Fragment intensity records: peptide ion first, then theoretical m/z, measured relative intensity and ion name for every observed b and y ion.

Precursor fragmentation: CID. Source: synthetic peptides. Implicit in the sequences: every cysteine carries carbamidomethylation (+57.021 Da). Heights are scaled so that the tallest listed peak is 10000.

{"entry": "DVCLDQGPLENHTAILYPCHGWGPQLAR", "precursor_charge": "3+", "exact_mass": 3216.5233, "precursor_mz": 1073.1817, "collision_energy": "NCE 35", "masses": [359.24, 375.13, 414.23, 487.30, 488.22, 511.27, 584.35, 591.29, 603.24, 639.81, 641.37, 721.34, 731.30, 740.33, 775.85, 777.89, 788.32, 827.45, 832.39, 834.43, 869.95, 884.47, 885.38, 920.47, 970.46, 998.46, 1021.53, 1046.02, 1110.54, 1127.50, 1167.54, 1181.56, 1215.61, 1241.55, 1244.12, 1278.62, 1308.15, 1317.60, 1365.66, 1366.12, 1378.61, 1422.21, 1441.68, 1479.65, 1486.69, 1522.21, 1550.69, 1551.76, 1554.76, 1663.77, 1667.85, 1738.88, 1776.86, 1839.93, 1939.92, 1976.99], "heights": [277, 765, 189, 169, 826, 728, 1024, 429, 635, 4619, 1875, 1973, 759, 453, 486, 1406, 1270, 1202, 613, 1265, 847, 2742, 1239, 1823, 914, 1508, 1295, 4114, 1203, 563, 1246, 1234, 7114, 165, 10000, 5640, 1278, 972, 4377, 4377, 549, 886, 1383, 261, 181, 995, 402, 333, 688, 416, 156, 156, 796, 51, 1060, 25], "annotation": ["y3", "b3", "y7^2", "y4", "b4", "y9^2", "y5", "y10^2", "b5", "y11^2", "y6", "y12^2", "b6", "b13^2", "b14^2", "y13^2", "b7", "y7", "b15^2", "y14^2", "y15^2", "y8", "b8", "y16^2", "b17^2", "b9", "y9", "y18^2", "y19^2", "b10", "b20^2", "y10", "y21^2", "b11", "y22^2", "y11", "y23^2", "b23^2", "y24^2", "b24^2", "b12", "y25^2", "y12", "b13", "b26^2", "b27^2", "b14", "y27^2", "y13", "b15", "y14", "y15", "b16", "y16", "b17", "y17"]}

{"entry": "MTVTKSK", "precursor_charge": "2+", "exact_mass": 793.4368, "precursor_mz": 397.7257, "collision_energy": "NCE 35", "masses": [147.11, 233.10, 234.14, 281.68, 324.67, 332.16, 332.21, 362.24, 433.21, 463.29, 561.31, 562.36, 648.34, 663.40], "heights": [510, 3523, 1015, 1023, 312, 1047, 1047, 628, 234, 3489, 275, 10000, 673, 5215], "annotation": ["y1", "b2", "y2", "y5^2", "b6^2", "b3", "y6^2", "y3", "b4", "y4", "b5", "y5", "b6", "y6"]}

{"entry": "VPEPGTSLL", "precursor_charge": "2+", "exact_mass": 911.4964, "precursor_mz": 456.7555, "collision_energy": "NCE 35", "masses": [132.10, 197.13, 245.19, 326.17, 332.22, 423.22, 433.27, 480.25, 490.29, 581.29, 587.34, 668.33, 716.38, 781.41, 813.44], "heights": [742, 515, 997, 2981, 645, 151, 645, 232, 79, 862, 3298, 1578, 859, 10000, 464], "annotation": ["y1", "b2", "y2", "b3", "y3", "b4", "y4", "b5", "y5", "b6", "y6", "b7", "y7", "b8", "y8"]}

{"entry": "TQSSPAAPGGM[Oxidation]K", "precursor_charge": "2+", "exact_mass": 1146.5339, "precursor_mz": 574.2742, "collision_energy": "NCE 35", "masses": [230.11, 288.64, 294.15, 317.15, 324.16, 351.17, 372.69, 404.18, 408.19, 416.21, 459.72, 501.23, 505.24, 643.30, 647.32, 740.36, 744.37, 797.38, 831.40, 854.40, 918.43, 1001.44, 1046.49], "heights": [4324, 7, 57, 878, 61, 453, 284, 1393, 197, 64, 79, 96, 7173, 1941, 372, 63, 9829, 53, 2866, 226, 10000, 177, 3], "annotation": ["b2", "y6^2", "y2", "b3", "y7^2", "y3", "y8^2", "b4", "y4", "y9^2", "y10^2", "b5", "y5", "b7", "y7", "b8", "y8", "b9", "y9", "b10", "y10", "b11", "y11"]}

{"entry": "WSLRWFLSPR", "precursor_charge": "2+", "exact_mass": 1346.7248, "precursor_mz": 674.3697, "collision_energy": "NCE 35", "masses": [272.17, 274.12, 359.20, 365.20, 387.20, 403.22, 472.29, 481.27, 537.81, 538.79, 543.30, 581.33, 587.31, 619.36, 729.38, 805.44, 876.45, 961.54, 989.54, 1074.62, 1076.57, 1161.65, 1173.62], "heights": [1111, 195, 1658, 519, 917, 104, 1636, 679, 5396, 10000, 1710, 1061, 569, 2764, 440, 4285, 616, 981, 2460, 158, 2495, 52, 778], "annotation": ["y2", "b2", "y3", "b5^2", "b3", "y6^2", "y4", "y7^2", "y8^2", "b8^2", "b4", "y9^2", "b9^2", "y5", "b5", "y6", "b6", "y7", "b7", "y8", "b8", "y9", "b9"]}

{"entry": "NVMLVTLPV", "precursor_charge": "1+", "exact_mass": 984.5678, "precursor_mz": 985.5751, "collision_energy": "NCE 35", "masses": [328.22, 345.16, 429.27, 458.24, 528.34, 557.31, 641.42, 658.36, 771.44, 772.46, 868.50], "heights": [20, 76, 72, 270, 17, 527, 305, 575, 10000, 240, 1256], "annotation": ["y3", "b3", "y4", "b4", "y5", "b5", "y6", "b6", "b7", "y7", "b8"]}

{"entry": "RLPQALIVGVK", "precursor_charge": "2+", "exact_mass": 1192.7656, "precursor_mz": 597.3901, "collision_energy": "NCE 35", "masses": [246.18, 258.18, 270.19, 283.67, 303.20, 314.72, 340.22, 367.25, 396.76, 402.27, 446.29, 462.80, 474.80, 495.30, 515.36, 519.34, 524.34, 566.34, 628.44, 679.42, 699.48, 792.51, 827.53, 891.58, 924.59, 948.60, 1037.67, 1047.67], "heights": [1053, 28, 950, 586, 4319, 24, 1252, 136, 2023, 4807, 1223, 559, 3076, 688, 1641, 222, 468, 2905, 410, 5874, 573, 8745, 90, 8379, 2573, 9238, 897, 10000], "annotation": ["y2", "y5^2", "b2", "b5^2", "y3", "y6^2", "b6^2", "b3", "b7^2", "y4", "b8^2", "y9^2", "b9^2", "b4", "y5", "y10^2", "b10^2", "b5", "y6", "b6", "y7", "b7", "y8", "b8", "y9", "b9", "y10", "b10"]}

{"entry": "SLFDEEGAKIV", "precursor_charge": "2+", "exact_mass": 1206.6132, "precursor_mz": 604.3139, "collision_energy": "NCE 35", "masses": [201.12, 231.17, 244.17, 348.19, 359.27, 373.21, 430.30, 463.22, 487.32, 489.23, 504.26, 545.77, 592.26, 616.37, 721.30, 745.41, 778.33, 849.36, 860.44, 977.46, 1007.50, 1090.54], "heights": [562, 2041, 21, 345, 1909, 68, 198, 392, 1024, 3853, 2323, 9429, 509, 341, 793, 401, 265, 3049, 826, 10000, 2137, 3748], "annotation": ["b2", "y2", "y5^2", "b3", "y3", "y7^2", "y4", "b4", "y5", "b9^2", "y9^2", "b10^2", "b5", "y6", "b6", "y7", "b7", "b8", "y8", "b9", "y9", "b10"]}

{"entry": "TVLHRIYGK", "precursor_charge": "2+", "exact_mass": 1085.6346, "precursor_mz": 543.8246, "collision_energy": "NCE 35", "masses": [201.12, 204.13, 226.14, 304.19, 314.21, 318.70, 367.20, 387.22, 442.26, 443.77, 451.27, 470.77, 480.28, 493.30, 607.37, 636.38, 720.45, 773.44, 883.51, 886.53, 940.54, 985.59], "heights": [1467, 692, 312, 103, 371, 65, 1685, 1577, 1168, 10000, 1016, 1137, 4299, 1162, 774, 1783, 1758, 2556, 1851, 2308, 2081, 45], "annotation": ["b2", "y2", "b4^2", "b5^2", "b3", "y5^2", "y3", "y6^2", "b7^2", "y7^2", "b4", "b8^2", "y4", "y8^2", "b5", "y5", "b6", "y6", "b7", "y7", "b8", "y8"]}

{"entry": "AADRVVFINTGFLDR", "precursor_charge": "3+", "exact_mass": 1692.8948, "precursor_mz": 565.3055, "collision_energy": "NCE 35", "masses": [175.12, 202.12, 257.14, 258.11, 275.65, 290.15, 304.16, 403.23, 414.21, 513.28, 550.30, 572.81, 591.32, 607.32, 612.35, 640.85, 646.34, 702.89, 708.37, 759.41, 760.40, 776.42, 811.94, 822.41, 872.50, 935.49, 986.54, 1082.56, 1087.59, 1144.61, 1181.63, 1291.68], "heights": [410, 3, 102, 82, 198, 1043, 69, 7881, 455, 1109, 2764, 1785, 172, 9658, 4792, 41, 1343, 641, 2952, 10000, 4631, 338, 27, 4045, 5913, 340, 2384, 409, 39, 100, 4, 27], "annotation": ["y1", "y3^2", "b5^2", "b3", "y4^2", "y2", "y5^2", "y3", "b4", "b5", "y4", "b11^2", "y10^2", "y5", "b6", "y11^2", "b12^2", "b13^2", "y6", "b7", "b14^2", "y13^2", "y14^2", "y7", "b8", "y8", "b9", "y9", "b10", "b11", "y10", "b12"]}

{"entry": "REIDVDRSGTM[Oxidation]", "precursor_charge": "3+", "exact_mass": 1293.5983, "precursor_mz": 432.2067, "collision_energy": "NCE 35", "masses": [166.05, 200.12, 257.63, 267.10, 284.13, 286.15, 307.17, 324.12, 341.64, 364.68, 391.18, 399.24, 411.15, 442.73, 448.69, 486.25, 505.23, 514.26, 514.76, 565.28, 613.33, 682.28, 728.36, 781.35, 884.46, 896.38], "heights": [3555, 163, 180, 505, 122, 205, 221, 287, 460, 175, 667, 640, 4761, 1366, 3, 1022, 89, 3965, 3965, 10000, 1665, 1304, 59, 81, 8, 20], "annotation": ["y1", "b3^2", "b4^2", "y2", "y5^2", "b2", "b5^2", "y3", "y6^2", "b6^2", "y7^2", "b3", "y4", "b7^2", "y8^2", "b8^2", "y9^2", "b4", "b9^2", "b10^2", "b5", "y6", "b6", "y7", "b7", "y8"]}

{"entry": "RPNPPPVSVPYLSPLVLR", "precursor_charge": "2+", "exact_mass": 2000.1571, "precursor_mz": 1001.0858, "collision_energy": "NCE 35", "masses": [288.20, 368.20, 387.27, 465.26, 500.36, 521.30, 529.32, 562.31, 597.41, 622.37, 659.36, 659.37, 684.44, 702.89, 720.43, 758.43, 768.96, 797.52, 807.95, 817.49, 845.46, 857.49, 874.51, 923.04, 944.53, 960.59, 1041.58, 1057.64, 1156.71, 1204.65, 1243.74, 1317.73, 1342.81, 1404.76, 1439.86, 1501.82, 1536.91, 1614.90, 1633.97, 1713.97, 1748.01, 1827.05, 1845.06], "heights": [123, 1595, 164, 121, 344, 351, 136, 240, 2031, 493, 742, 742, 1400, 986, 832, 1832, 1317, 1027, 1117, 6699, 1805, 2307, 855, 1013, 8794, 1604, 1498, 7046, 1092, 1483, 2117, 3586, 420, 4856, 1595, 80, 1880, 773, 10000, 1340, 1909, 3367, 3640], "annotation": ["y2", "b3", "y3", "b4", "y4", "b10^2", "y9^2", "b5", "y5", "y11^2", "b6", "b12^2", "y6", "b13^2", "y13^2", "b7", "y14^2", "y7", "b15^2", "y15^2", "b8", "b16^2", "y16^2", "y17^2", "b9", "y8", "b10", "y9", "y10", "b11", "y11", "b12", "y12", "b13", "y13", "b14", "y14", "b15", "y15", "b16", "y16", "b17", "y17"]}

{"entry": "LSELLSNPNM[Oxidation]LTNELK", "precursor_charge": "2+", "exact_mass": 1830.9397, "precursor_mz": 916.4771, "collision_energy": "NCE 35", "masses": [260.20, 330.17, 389.24, 443.25, 503.28, 538.28, 556.33, 595.30, 604.33, 638.81, 643.37, 695.36, 717.41, 751.90, 757.41, 816.42, 854.46, 859.94, 864.45, 968.50, 978.49, 1075.55, 1115.54, 1189.59, 1228.62, 1276.62, 1329.67, 1389.70, 1443.71, 1502.79, 1572.76, 1631.83, 1685.84], "heights": [45, 419, 137, 693, 541, 584, 857, 54, 804, 94, 436, 327, 592, 655, 1542, 405, 113, 93, 365, 96, 337, 10000, 262, 4075, 400, 5601, 453, 1143, 199, 101, 392, 13, 478], "annotation": ["y2", "b3", "y3", "b4", "y4", "y9^2", "b5", "y10^2", "y5", "y11^2", "b6", "y12^2", "y6", "y13^2", "b7", "y14^2", "b8", "y15^2", "y7", "b9", "y8", "y9", "b10", "y10", "b11", "y11", "b12", "y12", "b13", "y13", "b14", "y14", "b15"]}